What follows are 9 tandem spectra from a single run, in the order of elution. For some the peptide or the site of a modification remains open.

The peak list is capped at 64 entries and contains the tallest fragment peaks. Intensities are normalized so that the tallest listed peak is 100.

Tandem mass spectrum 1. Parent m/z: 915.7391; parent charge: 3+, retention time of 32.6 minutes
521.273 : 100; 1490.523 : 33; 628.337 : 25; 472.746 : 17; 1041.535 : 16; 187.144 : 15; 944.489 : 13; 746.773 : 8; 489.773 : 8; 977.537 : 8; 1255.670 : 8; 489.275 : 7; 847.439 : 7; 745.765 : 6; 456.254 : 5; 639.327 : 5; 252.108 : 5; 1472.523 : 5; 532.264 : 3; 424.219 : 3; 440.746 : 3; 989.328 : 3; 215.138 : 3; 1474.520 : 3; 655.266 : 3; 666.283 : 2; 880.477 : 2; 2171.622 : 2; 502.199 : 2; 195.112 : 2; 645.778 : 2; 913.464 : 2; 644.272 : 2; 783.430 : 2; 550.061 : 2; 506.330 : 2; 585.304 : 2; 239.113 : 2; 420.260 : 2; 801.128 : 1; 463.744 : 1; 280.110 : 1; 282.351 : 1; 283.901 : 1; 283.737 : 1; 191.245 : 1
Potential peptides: unassigned

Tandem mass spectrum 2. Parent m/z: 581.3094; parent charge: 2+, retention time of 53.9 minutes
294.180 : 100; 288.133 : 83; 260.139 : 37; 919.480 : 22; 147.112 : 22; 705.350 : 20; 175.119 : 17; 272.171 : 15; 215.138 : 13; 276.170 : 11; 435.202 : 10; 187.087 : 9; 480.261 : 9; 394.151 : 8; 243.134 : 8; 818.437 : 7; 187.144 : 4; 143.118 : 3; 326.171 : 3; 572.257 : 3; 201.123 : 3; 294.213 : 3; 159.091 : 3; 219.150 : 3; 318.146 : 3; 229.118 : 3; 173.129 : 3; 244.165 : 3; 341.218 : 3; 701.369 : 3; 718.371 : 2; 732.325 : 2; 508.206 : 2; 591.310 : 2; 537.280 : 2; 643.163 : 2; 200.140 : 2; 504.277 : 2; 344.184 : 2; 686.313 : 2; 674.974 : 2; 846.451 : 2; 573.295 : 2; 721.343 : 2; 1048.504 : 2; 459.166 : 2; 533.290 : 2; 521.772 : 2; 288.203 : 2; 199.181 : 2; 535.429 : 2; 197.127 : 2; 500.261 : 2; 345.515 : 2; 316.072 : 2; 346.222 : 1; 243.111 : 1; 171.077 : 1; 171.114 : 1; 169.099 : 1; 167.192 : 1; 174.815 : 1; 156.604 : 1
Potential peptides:
1. LETINSSIER	95%
PTMs: none; Calculated mass: 1160.6037 Da; Error: +0.5 ppm; Matched intensity: 20%; Cleavages seen: 6 of 9; Protein's organism: Rattus norvegicus
Fragment matches:
175.12	y1
215.14	a2
243.13	b2
326.17	b3-H2O
344.18	b3
504.28	y4
573.30	y5-H2O
591.31	y5
705.35	y6
818.44	y7
919.48	y8

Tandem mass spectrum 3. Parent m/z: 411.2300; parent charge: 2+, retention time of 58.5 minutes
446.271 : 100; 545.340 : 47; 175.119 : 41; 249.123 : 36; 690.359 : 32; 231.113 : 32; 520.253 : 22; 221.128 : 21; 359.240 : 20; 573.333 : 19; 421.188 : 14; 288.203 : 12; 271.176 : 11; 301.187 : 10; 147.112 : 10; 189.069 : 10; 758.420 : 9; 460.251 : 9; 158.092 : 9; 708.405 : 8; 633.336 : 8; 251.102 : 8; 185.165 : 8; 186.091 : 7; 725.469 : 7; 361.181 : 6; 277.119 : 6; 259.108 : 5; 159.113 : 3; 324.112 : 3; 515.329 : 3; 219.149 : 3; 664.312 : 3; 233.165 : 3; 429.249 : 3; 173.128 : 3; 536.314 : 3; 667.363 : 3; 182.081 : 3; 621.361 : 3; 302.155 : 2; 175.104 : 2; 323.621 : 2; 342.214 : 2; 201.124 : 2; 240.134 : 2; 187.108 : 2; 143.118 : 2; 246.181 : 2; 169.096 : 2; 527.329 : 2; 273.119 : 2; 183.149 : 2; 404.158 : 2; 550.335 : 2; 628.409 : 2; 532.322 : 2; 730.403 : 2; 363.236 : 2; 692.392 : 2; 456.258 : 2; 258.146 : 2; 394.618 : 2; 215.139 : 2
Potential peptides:
1. EFVSALR	90%
PTMs: none; Calculated mass: 820.4443 Da; Error: +1.4 ppm; Matched intensity: 50%; Cleavages seen: 5 of 6; Protein's organism: Rattus norvegicus
Fragment matches:
158.09	y1-NH3
159.11	VS-CO internal
169.10	VS-H2O internal
175.12	y1
187.11	VS internal
240.13	VSA-H2O internal
249.12	a2
258.15	VSA internal
259.11	b2-H2O
271.18	y2-NH3
277.12	b2
288.20	y2
342.21	y3-NH3
359.24	y3
429.25	y4-NH3
446.27	y4
527.33	y5-H2O
545.34	y5
Probably co-isolated: MGLVMDR, 2+, precursor 411.20. Ions: b2 189.07, b3 302.16, y3 421.19, y4 520.25, y5 633.34, y6 690.36

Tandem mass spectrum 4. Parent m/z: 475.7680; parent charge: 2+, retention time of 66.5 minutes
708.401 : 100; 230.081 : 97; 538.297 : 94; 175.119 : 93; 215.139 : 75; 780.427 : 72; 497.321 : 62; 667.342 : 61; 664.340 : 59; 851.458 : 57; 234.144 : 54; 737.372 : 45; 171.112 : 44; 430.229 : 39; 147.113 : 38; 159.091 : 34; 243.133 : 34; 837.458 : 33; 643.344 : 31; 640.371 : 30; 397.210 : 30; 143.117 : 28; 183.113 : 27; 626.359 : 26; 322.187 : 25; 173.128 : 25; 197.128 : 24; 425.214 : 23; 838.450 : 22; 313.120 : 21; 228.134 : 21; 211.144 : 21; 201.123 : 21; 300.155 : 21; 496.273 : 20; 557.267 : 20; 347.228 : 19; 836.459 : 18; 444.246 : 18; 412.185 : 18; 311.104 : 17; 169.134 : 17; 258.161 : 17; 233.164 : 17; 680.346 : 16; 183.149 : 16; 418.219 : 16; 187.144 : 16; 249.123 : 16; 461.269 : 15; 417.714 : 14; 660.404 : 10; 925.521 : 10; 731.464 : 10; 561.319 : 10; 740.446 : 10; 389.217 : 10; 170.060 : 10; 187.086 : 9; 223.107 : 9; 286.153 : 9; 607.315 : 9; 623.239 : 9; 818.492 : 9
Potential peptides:
1. LEGLISYR	90%
2. VALESLYR	10%
More than one sequence is compatible with the scan.
PTMs: none; Calculated mass: 949.5233 Da; Error: -1.9 ppm; Matched intensity: 23%; Cleavages seen: 5 of 7; Protein's organism: Rattus norvegicus
Fragment matches for the first candidate:
175.12	y1
215.14	a2
243.13	b2
300.16	b3
425.21	y3
538.30	y4
708.40	y6

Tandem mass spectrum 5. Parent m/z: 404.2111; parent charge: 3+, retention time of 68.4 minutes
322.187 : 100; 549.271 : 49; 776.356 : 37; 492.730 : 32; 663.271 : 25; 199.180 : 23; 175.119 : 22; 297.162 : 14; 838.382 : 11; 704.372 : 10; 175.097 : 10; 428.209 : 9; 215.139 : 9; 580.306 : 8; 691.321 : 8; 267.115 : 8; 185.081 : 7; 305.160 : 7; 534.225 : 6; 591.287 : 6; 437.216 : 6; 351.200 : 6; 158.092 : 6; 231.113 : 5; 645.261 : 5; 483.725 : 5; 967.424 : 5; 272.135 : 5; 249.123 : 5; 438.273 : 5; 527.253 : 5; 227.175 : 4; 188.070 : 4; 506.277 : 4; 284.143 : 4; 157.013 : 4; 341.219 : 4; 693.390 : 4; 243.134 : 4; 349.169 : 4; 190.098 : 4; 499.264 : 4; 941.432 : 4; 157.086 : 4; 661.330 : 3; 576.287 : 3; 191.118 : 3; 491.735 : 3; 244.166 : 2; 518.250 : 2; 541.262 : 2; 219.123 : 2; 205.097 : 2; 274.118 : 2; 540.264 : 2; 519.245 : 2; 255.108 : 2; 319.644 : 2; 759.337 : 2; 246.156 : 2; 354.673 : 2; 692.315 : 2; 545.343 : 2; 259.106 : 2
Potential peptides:
1. ILEFDRDFR	99%
PTMs: none; Calculated mass: 1209.6142 Da; Error: -2.3 ppm; Matched intensity: 59%; Cleavages seen: 8 of 8; Protein's organism: Rattus norvegicus
Fragment matches:
158.09	y1-NH3
175.12	y1
199.18	a2
215.14	LE-CO internal
227.18	b2
243.13	LE internal
272.14	DR internal
297.16	y4++
305.16	y2-NH3
322.19	y2
354.67	y5++
428.21	y6++
437.22	y3
483.73	y7-H2O++
492.73	y7++
540.26	y8-H2O++
549.27	y8++
576.29	y4-NH3
691.32	y5-NH3
838.38	y6-NH3
967.42	y7-NH3

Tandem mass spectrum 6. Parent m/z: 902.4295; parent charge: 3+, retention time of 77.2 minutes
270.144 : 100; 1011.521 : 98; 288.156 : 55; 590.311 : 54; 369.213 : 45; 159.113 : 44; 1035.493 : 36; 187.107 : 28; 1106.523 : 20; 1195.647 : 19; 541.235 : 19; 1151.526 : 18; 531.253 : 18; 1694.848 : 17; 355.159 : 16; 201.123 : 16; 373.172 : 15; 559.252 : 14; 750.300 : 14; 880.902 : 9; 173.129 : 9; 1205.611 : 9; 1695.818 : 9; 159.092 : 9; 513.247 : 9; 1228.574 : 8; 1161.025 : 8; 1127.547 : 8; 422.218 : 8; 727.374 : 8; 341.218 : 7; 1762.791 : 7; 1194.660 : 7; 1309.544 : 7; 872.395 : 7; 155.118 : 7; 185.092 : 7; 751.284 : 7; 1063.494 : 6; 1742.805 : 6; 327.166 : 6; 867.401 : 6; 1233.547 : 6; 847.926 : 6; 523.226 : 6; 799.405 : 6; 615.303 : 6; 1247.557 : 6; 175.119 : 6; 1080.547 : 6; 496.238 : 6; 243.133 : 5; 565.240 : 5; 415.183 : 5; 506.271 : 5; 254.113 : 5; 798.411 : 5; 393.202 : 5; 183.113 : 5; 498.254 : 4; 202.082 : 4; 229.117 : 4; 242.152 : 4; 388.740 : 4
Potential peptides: unknown

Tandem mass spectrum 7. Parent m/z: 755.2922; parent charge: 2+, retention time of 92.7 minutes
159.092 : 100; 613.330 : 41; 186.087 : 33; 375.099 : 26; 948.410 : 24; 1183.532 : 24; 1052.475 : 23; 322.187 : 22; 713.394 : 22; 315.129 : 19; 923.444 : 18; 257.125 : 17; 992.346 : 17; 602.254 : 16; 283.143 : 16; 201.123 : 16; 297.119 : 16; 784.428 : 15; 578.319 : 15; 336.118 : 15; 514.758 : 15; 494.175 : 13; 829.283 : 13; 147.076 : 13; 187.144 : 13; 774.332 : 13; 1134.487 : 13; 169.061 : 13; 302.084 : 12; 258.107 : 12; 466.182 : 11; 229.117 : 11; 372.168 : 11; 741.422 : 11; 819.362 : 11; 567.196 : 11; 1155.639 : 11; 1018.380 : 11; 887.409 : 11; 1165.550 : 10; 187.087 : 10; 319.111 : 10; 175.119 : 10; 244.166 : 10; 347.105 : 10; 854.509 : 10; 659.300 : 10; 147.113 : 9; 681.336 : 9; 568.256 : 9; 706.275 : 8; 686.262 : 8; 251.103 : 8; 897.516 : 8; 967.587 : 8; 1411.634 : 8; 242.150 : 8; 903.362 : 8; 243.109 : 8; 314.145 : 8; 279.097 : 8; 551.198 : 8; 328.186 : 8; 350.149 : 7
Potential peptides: not identified
Some peaks fit a peptide that may have been co-isolated: GRTDGDWDDQEVLDYFSDK, 3+, precursor 754.32. Ions: y1 147.11, b6 602.25, y5 659.30, y6 774.33, y7 887.41, b8 903.36, b9 1018.38

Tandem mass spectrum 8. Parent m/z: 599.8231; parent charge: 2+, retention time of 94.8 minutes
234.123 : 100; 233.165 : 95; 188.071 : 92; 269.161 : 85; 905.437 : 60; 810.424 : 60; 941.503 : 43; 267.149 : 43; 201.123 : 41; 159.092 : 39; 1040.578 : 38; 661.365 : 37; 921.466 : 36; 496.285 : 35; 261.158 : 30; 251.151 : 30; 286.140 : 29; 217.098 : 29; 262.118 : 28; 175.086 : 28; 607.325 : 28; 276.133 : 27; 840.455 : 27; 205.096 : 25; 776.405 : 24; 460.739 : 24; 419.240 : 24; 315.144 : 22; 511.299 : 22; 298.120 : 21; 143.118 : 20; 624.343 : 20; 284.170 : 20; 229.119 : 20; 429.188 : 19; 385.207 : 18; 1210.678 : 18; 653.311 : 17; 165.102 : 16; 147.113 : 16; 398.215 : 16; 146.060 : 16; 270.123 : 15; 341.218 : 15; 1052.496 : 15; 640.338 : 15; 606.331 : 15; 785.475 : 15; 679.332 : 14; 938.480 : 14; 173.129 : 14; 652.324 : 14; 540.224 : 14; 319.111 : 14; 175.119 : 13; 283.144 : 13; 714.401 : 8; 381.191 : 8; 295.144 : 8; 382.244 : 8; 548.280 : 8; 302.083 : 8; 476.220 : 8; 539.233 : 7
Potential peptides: unidentified

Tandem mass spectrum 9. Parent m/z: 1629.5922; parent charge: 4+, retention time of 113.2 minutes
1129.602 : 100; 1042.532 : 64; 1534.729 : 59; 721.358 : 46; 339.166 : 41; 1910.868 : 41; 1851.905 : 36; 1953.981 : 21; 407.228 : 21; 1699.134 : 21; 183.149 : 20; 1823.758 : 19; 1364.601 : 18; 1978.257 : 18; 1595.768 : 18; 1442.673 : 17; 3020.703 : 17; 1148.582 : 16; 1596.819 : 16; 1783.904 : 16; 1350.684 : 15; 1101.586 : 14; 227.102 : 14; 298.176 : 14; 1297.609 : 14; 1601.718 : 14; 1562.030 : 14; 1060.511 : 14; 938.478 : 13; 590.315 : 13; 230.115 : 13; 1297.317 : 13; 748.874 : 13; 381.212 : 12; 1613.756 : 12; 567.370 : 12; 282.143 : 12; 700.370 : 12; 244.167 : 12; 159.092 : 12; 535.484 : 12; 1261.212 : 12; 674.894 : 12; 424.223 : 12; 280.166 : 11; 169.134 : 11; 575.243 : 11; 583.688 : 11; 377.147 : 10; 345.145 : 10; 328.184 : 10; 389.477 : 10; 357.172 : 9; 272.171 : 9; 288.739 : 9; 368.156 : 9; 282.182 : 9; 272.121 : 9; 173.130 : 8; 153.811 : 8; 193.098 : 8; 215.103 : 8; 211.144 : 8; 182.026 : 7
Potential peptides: none found

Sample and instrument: Sampled organism(s): Rattus norvegicus. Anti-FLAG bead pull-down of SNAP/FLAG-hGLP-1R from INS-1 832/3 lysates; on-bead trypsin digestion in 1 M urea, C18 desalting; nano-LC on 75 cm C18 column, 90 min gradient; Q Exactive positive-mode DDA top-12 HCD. Experimental condition: material: beta cell line (insulinoma cells); extract: anti-FLAG co-immunoprecipitate, on-bead tryptic digest. Enzymatic digestion was performed using trypsin. Tandem mass spectra were obtained on Q Exactive by means of HCD fragmentation.